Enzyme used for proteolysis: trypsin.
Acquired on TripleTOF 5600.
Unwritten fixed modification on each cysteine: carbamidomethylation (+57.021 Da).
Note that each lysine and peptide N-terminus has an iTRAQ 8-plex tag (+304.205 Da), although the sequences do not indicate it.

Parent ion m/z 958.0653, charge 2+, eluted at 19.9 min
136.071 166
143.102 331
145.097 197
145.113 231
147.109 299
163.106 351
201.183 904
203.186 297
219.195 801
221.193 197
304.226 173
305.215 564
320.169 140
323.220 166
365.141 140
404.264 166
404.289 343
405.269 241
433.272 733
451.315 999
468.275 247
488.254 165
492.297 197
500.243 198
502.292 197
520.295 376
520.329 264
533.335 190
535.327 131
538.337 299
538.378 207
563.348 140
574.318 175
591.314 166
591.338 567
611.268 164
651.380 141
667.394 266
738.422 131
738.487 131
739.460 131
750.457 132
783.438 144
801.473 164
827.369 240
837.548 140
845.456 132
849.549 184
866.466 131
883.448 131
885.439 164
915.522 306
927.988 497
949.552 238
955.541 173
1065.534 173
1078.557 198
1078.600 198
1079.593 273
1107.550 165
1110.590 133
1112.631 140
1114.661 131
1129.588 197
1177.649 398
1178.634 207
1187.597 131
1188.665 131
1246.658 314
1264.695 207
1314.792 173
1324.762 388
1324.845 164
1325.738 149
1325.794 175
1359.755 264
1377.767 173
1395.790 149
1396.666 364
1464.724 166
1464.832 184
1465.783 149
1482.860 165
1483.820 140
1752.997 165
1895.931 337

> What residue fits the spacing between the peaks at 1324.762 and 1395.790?
The residue matching the gap of 71.028 is alanine (A), residue mass 71.037.

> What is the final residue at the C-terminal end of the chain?
Residue: lysine (K).

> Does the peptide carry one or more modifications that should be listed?
No.

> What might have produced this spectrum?
QSAPLNYVSISK (prob. 0.99)

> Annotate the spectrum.
cleaved tag (305.22), a1 (405.27), b1 (433.27), y1 (451.32), y6-NH3 2+ (492.30), b2-H2O (502.29), b2 (520.30), y2-H2O (520.33), a3 (563.35), b3-NH3 (574.32), b3 (591.34), b5 (801.47), y5 (837.55), b6 (915.52), precursor-NH3 2+ (949.55), b7 (1078.60), y7 (1114.66), b8 (1177.65), b9-H2O (1246.66), b9 (1264.70), y9 (1324.76), b10-H2O (1359.76), b10 (1377.77), y10 (1395.79), y11-H2O (1464.83), y11 (1482.86)

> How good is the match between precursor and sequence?
Calc. m/z 958.0591, error +6.5 ppm.